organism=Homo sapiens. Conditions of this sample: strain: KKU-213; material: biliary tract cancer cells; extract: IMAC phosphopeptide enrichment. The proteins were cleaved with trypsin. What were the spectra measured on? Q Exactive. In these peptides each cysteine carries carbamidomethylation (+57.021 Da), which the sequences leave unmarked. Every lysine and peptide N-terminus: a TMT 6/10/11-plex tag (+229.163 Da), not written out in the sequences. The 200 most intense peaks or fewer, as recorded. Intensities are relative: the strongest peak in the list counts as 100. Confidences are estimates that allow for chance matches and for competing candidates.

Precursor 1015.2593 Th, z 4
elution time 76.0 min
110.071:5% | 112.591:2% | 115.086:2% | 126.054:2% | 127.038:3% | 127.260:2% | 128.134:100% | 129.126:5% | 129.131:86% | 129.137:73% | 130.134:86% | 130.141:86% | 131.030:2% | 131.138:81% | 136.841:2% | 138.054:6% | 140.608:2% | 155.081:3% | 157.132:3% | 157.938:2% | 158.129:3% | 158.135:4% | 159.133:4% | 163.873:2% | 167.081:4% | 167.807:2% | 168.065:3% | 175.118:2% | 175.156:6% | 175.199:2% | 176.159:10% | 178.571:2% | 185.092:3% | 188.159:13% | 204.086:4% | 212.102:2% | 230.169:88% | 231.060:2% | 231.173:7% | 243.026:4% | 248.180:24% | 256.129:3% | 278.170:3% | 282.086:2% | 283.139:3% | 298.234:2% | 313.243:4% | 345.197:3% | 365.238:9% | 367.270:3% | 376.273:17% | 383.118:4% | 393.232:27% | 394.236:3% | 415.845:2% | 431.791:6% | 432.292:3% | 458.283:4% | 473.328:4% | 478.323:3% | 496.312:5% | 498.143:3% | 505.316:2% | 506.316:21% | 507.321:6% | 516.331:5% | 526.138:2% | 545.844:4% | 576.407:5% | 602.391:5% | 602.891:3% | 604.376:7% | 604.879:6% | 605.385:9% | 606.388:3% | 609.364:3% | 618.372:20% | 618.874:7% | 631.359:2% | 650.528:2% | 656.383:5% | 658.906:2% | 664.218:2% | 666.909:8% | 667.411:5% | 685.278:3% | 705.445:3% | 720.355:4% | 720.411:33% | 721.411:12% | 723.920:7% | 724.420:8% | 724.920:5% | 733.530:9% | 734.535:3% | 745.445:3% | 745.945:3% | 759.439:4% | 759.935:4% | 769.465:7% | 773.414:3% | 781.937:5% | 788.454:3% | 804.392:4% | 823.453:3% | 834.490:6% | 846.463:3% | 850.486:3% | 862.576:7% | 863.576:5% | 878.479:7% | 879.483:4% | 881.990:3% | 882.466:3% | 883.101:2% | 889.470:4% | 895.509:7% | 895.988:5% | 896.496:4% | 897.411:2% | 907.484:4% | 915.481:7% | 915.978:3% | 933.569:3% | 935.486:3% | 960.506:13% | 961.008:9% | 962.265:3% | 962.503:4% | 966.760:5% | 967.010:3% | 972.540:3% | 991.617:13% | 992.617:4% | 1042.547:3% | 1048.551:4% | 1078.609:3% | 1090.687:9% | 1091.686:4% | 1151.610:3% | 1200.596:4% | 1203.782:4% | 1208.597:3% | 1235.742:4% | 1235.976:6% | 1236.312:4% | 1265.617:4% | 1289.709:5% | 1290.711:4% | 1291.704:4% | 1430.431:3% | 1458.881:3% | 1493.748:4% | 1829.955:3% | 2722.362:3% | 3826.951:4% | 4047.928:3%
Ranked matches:
* YLVDGTKPNAGSEEIS[Phospho]S[Phospho]EDDELVEEKK (very strong)
Modifications: phosphorylation on S16 and phosphorylation on S17 | Calculated monoisotopic mass: 4056.9881 Da | Precursor error: +4.9 ppm | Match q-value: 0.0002 | Taxon: Homo sapiens | Order not fixed by the main ion series: G5-T6, P8-N9, G11-E13, I15-S17, D20-E21
Fragment assignments: 128.13 (tag reporter), 129.13 (tag reporter), 129.13 (tag reporter), 129.14 (tag reporter), 130.13 (tag reporter), 130.14 (tag reporter), 131.14 (tag reporter), 212.10 (int PN), 230.17 (tag ion), 231.06 (int DD), 231.17 (tag ion M+1), 283.14 (int PNA), 365.24 (a1), 367.27 (y2++), 376.27 (y1), 393.23 (b1), 394.24 (b1 M+1), 431.79 (y3++), 432.29 (y3++ M+1), 478.32 (a2), 496.31 (y4++), 506.32 (b2), 507.32 (b2 M+1), 516.33 (int GTK), 545.84 (y5++), 602.39 (y6++), 602.89 (y6++ M+1), 605.39 (b3), 606.39 (b3 M+1), 609.36 (b7-H2O++), 618.37 (b7++), 618.87 (b7++ M+1), 631.36 (int DGTK), 720.41 (b4), 721.41 (b4 M+1), 723.92 (b9++), 724.42 (y8++), 724.92 (y8++ M+1), 733.53 (y2), 734.54 (y2 M+1), 759.44 (b10++), 759.94 (b10++ M+1), 781.94 (y9++), 846.46 (y10++), 850.49 (a6), 862.58 (y3), 863.58 (y3 M+1), 878.48 (b6), 879.48 (b6 M+1), 895.99 (b13++), 896.50 (b13++ M+1), 960.51 (b14++), 961.01 (b14++ M+1), 991.62 (y4), 992.62 (y4 M+1), 1090.69 (y5), 1091.69 (y5 M+1), 1235.74 (b7)